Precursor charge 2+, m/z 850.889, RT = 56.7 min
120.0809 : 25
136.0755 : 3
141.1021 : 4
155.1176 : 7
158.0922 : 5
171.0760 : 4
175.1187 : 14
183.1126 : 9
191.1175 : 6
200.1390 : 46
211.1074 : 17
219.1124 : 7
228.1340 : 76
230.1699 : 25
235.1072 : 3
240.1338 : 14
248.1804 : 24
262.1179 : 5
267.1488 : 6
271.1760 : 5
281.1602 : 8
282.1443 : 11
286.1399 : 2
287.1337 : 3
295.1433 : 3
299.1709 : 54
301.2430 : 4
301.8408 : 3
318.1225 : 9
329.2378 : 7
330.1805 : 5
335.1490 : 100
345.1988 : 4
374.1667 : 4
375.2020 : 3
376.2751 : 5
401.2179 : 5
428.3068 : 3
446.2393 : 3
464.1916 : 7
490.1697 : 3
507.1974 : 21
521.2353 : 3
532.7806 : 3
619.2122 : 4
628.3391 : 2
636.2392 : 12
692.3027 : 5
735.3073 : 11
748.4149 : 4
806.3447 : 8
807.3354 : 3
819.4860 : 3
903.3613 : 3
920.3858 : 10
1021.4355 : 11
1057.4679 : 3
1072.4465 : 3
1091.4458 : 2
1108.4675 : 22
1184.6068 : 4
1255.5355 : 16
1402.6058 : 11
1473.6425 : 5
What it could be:
- NLAFFSTNAVEGDC[Carbamidomethyl]R, 0.99
Modifications: carbamidomethylation on C14
Calculated mass: 1699.7624 Da
Explained intensity: 76%
Cleavages seen: 12 of 14
Observed mass: 1699.763 Da
Order not shown by the fragments: N1-L2, G12-D13
Assignments: 120.0809 Imm-F; 158.0922 y1-NH3; 175.1187 y1; 191.1175 int AF-CO; 200.1390 a2; 211.1074 b2-NH3; 219.1124 int AF; 228.1340 b2; 235.1072 int FS; 267.1488 int FF-CO; 271.1760 a3; 281.1602 b3-H2O; 282.1443 b3-NH3; 286.1399 int VEG; 287.1337 int TNA; 295.1433 int FF; 299.1709 b3; 318.1225 y2-NH3; 335.1490 y2; 374.1667 int STNA; 446.2393 b4; 490.1697 y4-NH3; 507.1974 y4; 619.2122 y5-NH3; 636.2392 y5; 735.3073 y6; 806.3447 y7; 903.3613 y8-NH3; 920.3858 y8; 1021.4355 y9; 1091.4458 y10-NH3; 1108.4675 y10; 1255.5355 y11; 1402.6058 y12; 1473.6425 y13

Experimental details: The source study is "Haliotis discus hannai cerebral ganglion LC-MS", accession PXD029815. The sample material stems from Haliotis discus hannai. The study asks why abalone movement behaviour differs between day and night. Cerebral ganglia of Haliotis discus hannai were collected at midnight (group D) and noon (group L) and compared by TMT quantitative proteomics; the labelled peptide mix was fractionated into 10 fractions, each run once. Recorded for this sample: run type: fraction series; material: cerebral ganglion; time of day: 00:00 (group D) and 12:00 (group L) mixed in TMT set. Proteins were digested with trypsin. Run on LTQ FT, fragmented with HCD.